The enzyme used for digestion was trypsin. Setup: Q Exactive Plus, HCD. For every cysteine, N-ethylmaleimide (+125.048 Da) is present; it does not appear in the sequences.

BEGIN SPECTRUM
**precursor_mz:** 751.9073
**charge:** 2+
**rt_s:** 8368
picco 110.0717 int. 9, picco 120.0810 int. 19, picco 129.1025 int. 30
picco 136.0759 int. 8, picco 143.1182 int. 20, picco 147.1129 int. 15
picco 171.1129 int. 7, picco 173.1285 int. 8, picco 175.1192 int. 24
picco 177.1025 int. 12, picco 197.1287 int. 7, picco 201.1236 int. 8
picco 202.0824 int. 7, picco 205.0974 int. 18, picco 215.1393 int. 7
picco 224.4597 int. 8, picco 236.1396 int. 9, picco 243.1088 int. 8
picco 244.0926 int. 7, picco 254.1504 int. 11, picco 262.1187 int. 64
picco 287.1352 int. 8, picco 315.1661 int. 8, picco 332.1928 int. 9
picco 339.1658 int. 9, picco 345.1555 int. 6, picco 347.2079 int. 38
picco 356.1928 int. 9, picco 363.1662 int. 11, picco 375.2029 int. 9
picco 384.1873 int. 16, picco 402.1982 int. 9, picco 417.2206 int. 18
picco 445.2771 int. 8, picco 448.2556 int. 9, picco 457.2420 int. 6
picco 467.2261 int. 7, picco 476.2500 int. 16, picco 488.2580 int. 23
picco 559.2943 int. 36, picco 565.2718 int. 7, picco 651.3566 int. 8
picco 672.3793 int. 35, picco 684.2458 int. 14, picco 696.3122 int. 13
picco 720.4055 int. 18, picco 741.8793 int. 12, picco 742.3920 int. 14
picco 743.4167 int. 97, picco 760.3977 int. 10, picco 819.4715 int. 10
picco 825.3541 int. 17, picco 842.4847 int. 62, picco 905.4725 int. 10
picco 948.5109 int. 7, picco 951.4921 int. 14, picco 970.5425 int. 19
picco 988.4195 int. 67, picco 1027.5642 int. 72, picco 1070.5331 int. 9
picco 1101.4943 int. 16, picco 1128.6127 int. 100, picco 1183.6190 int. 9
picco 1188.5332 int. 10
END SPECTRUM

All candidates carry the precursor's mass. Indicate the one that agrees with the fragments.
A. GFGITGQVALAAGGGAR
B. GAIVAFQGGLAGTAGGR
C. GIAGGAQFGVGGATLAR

A, that is, GFGITGQVALAAGGGAR. Number of matched b and y ions: 15 for A, 1 for B and 4 for C.

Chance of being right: 99%
Interpreted peaks: 120.0810 [imm(F)], 143.1182 [internal GI-28], 171.1129 [internal GI], 175.1192 [y(1)], 177.1025 [a(2)], 197.1287 [internal IT-18], 205.0974 [b(2)], 215.1393 [internal IT], 243.1088 [internal AGGG], 262.1187 [b(3)], 287.1352 [internal TGQ], 347.2079 [a(4)], 356.1928 [internal GQVA], 375.2029 [b(4)], 417.2206 [y(5)], 448.2556 [a(5)], 476.2500 [b(5)], 488.2580 [y(6)], 559.2943 [y(7)], 672.3793 [y(8)], 742.3920 [b(8)-18], 743.4167 [y(9)], 760.3977 [b(8)], 842.4847 [y(10)], 970.5425 [y(11)], 1027.5642 [y(12)], 1128.6127 [y(13)], 1183.6190 [b(14)-17]